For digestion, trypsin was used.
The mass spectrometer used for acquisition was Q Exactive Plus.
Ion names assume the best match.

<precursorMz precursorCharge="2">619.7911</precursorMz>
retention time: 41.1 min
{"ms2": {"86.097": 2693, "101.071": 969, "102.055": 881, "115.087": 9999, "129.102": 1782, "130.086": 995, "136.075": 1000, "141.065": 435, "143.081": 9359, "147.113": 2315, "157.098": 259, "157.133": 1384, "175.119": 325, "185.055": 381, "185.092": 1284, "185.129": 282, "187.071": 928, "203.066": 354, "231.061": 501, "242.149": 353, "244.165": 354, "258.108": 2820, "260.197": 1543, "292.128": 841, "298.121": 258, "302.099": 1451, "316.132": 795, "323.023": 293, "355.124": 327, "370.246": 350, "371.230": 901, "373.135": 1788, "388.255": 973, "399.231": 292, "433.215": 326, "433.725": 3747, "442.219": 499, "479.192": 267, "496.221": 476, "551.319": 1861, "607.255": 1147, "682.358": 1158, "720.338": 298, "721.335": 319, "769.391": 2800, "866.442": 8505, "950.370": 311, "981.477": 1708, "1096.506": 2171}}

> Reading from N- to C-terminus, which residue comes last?
Lysine [K].

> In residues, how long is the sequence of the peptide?
Residues: 11.

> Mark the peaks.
{"L/I immonium": 86.097, "Q immonium": 101.071, "a2": 115.087, "y1-H2O": 129.102, "y1-NH3": 130.086, "Y immonium": 136.075, "b2": 143.081, "y1": 147.113, "internal PS-CO": 157.098, "internal PS": 185.092, "internal AD": 187.071, "internal DD-CO": 203.066, "internal DD": 231.061, "internal QL": 242.149, "b3": 258.108, "y2": 260.197, "internal YQ": 292.128, "internal PSM-H2O": 298.121, "internal ADD": 302.099, "internal PSM": 316.132, "b4-H2O": 355.124, "y3-H2O": 370.246, "y3-NH3": 371.230, "b4": 373.135, "y3": 388.255, "y7^2": 433.725, "internal PSMY": 479.192, "y4": 551.319, "internal PSMYQ": 607.255, "y5": 682.358, "internal PSMYQL": 720.338, "y6": 769.391, "y7": 866.442, "y8": 981.477, "y9": 1096.506}

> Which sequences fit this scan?
AADDPSMYQLK (prob. 0.99)

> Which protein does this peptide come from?
Talin-2 isoform X1 (LOC108712994, A0A8J1MTH5), residues 2193 to 2203 (shared; other genes: 3).

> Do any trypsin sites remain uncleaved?
There are none.